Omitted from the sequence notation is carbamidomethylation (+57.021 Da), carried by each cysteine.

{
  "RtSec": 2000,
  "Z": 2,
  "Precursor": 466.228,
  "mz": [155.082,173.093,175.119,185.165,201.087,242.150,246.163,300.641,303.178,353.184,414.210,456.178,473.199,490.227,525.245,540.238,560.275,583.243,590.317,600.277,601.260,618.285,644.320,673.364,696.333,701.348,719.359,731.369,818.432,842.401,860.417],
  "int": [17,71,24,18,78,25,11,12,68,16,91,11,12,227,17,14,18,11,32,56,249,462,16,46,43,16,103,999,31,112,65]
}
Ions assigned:
* 175.119 = y1 +R
* 618.285 = y6
* 731.369 = y7 +L
* 860.417 = y8 +E
* 201.087 = b2 +AE
* 414.210 = y4-H2O
* 600.277 = y6-H2O
* 601.260 = y6-NH3
* 300.641 = y6-H2O 2+
* 842.401 = y8-H2O
* 173.093 = a2
Match: AELEGAGER, probability 0.95
Modified residues: none
Share of listed intensity explained: 75%
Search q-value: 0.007
Protein match: Isoform 2 of Negative elongation factor B (NELFB, Q8WX92-2)
Species: Homo sapiens
Order taken from the database: E4-E8

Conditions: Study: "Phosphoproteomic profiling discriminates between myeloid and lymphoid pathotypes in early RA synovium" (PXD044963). The sample under study is from Homo sapiens. Recorded for this sample: material: synovial tissue biopsy; clinical group: rheumatoid arthritis, myeloid pathotype; treatment: none (treatment-naive); extract: total proteome. Digestion enzyme: trypsin. Run on Q Exactive.